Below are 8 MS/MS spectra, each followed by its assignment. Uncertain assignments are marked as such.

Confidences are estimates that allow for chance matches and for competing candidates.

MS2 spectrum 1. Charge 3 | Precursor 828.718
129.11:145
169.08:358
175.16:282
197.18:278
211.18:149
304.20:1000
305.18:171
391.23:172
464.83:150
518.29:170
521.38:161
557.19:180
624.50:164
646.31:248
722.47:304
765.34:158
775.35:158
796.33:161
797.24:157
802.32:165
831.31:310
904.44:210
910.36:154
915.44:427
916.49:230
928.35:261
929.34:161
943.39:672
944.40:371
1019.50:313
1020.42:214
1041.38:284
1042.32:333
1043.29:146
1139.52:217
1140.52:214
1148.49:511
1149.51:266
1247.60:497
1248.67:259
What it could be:
* ARYPS(ph)GSEIPVVEDEEKVDER (prob. 0.90)
* ARYPSGS(ph)EIPVVEDEEKVDER (prob. 0.05)
Too few site-determining ions to place the modification firmly.
Modified residues: phosphorylation on S5
Bonds covered: 13 of 20
Assignments for the leading candidate:
y1+: 175.16
b2-NH3+: 211.18
y2+: 304.20
b3+: 391.23
b8++: 464.83
y4+: 518.29
b9++: 521.38
y10++: 624.50
y5+: 646.31
y12++: 722.47
y6+: 775.35
precursor-H3PO4+++: 796.33
y7+: 904.44
b8-H2O+: 910.36
y16++: 915.44
b8+: 928.35
b8+ isotope: 929.34
b9-H3PO4+: 943.39
b9-H3PO4+ isotope: 944.40
y8+: 1019.50
y8+ isotope: 1020.42
b9+: 1041.38
b19-H3PO4++: 1042.32
b11-H3PO4+: 1139.52
y9+: 1148.49
y9+ isotope: 1149.51
y10+: 1247.60
y10+ isotope: 1248.67

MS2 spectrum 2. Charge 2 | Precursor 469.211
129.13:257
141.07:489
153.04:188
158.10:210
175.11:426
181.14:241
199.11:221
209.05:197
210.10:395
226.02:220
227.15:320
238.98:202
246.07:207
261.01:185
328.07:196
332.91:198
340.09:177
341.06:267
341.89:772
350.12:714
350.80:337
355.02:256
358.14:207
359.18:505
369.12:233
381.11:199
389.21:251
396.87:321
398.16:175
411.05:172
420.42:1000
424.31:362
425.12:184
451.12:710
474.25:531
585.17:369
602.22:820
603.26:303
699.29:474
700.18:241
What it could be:
* GT(ph)PQDLAR (prob. 0.99)
Modified residues: phosphorylation on T2
Bonds covered: 6 of 7
Protein: Talin-1 (Tln1, P26039)
Assignments:
b2-H3PO4+: 141.07
y1-NH3+: 158.10
y1+: 175.11
b2+: 238.98
y2+: 246.07
y6++: 350.12
y3+: 359.18
precursor-H3PO4++: 420.42
y4+: 474.25
y5+: 602.22
y5+ isotope: 603.26
y6+: 699.29
y6+ isotope: 700.18

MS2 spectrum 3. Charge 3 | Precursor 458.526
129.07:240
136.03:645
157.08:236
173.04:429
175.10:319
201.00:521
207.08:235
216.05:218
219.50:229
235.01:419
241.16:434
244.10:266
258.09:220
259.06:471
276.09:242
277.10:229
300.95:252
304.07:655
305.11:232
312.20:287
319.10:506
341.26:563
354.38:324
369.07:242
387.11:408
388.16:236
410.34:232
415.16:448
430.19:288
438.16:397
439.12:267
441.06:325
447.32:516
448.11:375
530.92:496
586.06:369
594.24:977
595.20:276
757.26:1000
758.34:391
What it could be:
* SQS(ph)PHYFQSGR (prob. 0.98)
Modified residues: phosphorylation on S3
Bonds covered: 6 of 10
Protein: G patch domain-containing protein 8 (Gpatch8, A2A6A1)
Assignments:
imm(Y): 136.03
y1-H2O+: 157.08
y1+: 175.10
b2+: 216.05
y3+: 319.10
y9+++: 387.11
b7-H3PO4++: 415.16
y4-NH3+: 430.19
y4+: 447.32
y5+: 594.24
y5+ isotope: 595.20
y6+: 757.26
y6+ isotope: 758.34

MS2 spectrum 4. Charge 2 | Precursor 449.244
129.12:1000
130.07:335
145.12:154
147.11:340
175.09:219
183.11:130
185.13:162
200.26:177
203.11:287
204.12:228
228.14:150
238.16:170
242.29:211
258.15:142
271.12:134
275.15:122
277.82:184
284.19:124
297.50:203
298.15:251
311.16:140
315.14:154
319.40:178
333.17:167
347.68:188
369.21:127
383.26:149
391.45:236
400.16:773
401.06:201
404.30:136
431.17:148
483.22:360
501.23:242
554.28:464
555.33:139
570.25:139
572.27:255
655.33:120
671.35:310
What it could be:
* KLTGAS(ph)LK (prob. 0.50)
* KLT(ph)GASLK (prob. 0.45)
Too few site-determining ions to place the modification firmly.
Assignments for the leading candidate:
y1-H2O+: 129.12
y1+: 147.11
b2+: 242.29
a3+: 315.14
b4-NH3+: 383.26
y7-H3PO4+: 671.35

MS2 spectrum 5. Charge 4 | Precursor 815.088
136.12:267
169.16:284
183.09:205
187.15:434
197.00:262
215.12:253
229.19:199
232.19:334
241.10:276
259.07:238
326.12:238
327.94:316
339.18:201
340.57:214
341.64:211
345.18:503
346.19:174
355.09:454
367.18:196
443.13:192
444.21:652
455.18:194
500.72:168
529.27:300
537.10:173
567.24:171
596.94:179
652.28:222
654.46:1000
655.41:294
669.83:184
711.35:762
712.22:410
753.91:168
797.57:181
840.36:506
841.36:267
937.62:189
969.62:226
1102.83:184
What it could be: no peptide assigned

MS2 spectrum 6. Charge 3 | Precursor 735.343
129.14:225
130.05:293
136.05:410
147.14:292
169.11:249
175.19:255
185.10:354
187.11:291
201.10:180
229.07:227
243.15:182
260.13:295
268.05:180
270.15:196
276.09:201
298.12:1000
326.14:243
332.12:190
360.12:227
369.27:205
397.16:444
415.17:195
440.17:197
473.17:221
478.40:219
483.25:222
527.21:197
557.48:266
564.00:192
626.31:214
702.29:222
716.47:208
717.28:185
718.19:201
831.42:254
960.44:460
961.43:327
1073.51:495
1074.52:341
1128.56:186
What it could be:
* EVMTPSGEELLGDPS(ph)PGPRR (prob. 0.85)
* EVMT(ph)PSGEELLGDPSPGPRR (prob. 0.10)
Too few site-determining ions to place the modification firmly.
Modified residues: phosphorylation on S15
Bonds covered: 9 of 19
Assignments for the leading candidate:
y1+: 175.19
a2+: 201.10
b2+: 229.07
y4++: 243.15
a3+: 332.12
b3+: 360.12
y10-H2O++: 557.48
b7+: 702.29
b8+: 831.42
b9+: 960.44
y8+: 961.43
b10+: 1073.51
b10+ isotope: 1074.52

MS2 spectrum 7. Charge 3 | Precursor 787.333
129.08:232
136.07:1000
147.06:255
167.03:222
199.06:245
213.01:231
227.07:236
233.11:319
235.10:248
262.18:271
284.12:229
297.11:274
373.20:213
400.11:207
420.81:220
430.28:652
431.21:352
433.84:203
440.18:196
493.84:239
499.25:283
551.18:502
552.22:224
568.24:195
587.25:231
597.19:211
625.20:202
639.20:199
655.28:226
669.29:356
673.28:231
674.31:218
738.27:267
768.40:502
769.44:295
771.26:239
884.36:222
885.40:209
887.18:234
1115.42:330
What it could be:
* S(ph)ESGGLGVSMVEYVLSSS(ph)PADK as its M+1 isotope (prob. 0.85)
* SES(ph)GGLGVSMVEYVLSSS(ph)PADK as its M+1 isotope (prob. 0.05)
Too few site-determining ions to place the modification firmly.
Modified residues: phosphorylation on S1 and phosphorylation on S18
Bonds covered: 7 of 21
Protein: Pumilio homolog 2 (Pum2, Q80U58)
Assignments for the leading candidate:
y1-H2O+: 129.08
imm(Y): 136.07
y1+: 147.06
b2-H3PO4+: 199.06
y2+: 262.18
b2+: 297.11
b5-H3PO4+: 400.11
y4+: 430.28
b11-H3PO4++: 493.84
y5-H3PO4+: 499.25
y5+: 597.19
b8-H3PO4+: 669.29
y7-H3PO4+: 673.28
b14++: 738.27
y7+: 771.26
y8+: 884.36

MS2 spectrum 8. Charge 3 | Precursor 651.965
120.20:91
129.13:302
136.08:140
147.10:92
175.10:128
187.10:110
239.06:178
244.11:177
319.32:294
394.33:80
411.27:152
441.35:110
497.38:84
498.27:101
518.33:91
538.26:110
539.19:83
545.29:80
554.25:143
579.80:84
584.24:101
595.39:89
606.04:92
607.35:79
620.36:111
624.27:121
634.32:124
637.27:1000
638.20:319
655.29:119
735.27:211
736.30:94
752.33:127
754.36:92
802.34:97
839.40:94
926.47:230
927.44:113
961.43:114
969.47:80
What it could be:
* RQSS(ph)LTFQSSDPEHVR (prob. 0.55)
* RQS(ph)SLTFQSSDPEHVR (prob. 0.40)
Too few site-determining ions to place the modification firmly.
Protein: Cordon-bleu protein-like 1 (Cobll1, Q3UMF0)
Assignments for the leading candidate:
imm(F): 120.20
a1+: 129.13
y1+: 175.10
y5++: 319.32
y3+: 411.27
b5-H3PO4+: 554.25
a5+: 624.27
b5-H2O+: 634.32
y5+: 637.27
y5+ isotope: 638.20
b6-H3PO4+: 655.29
b6-H2O+ or y6-NH3+: 735.27
y6+: 752.33
b7-H3PO4+: 802.34
y7+: 839.40
y8+: 926.47
y8+ isotope: 927.44

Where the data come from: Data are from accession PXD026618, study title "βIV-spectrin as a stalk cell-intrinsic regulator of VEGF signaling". Organism: Mus musculus. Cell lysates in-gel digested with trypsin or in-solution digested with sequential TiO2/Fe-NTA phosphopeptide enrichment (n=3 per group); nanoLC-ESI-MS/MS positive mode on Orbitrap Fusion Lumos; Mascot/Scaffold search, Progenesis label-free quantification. The instrument in this experiment was Orbitrap Fusion Lumos. Low-resolution MS/MS; allow 0.5 m/z on fragment masses.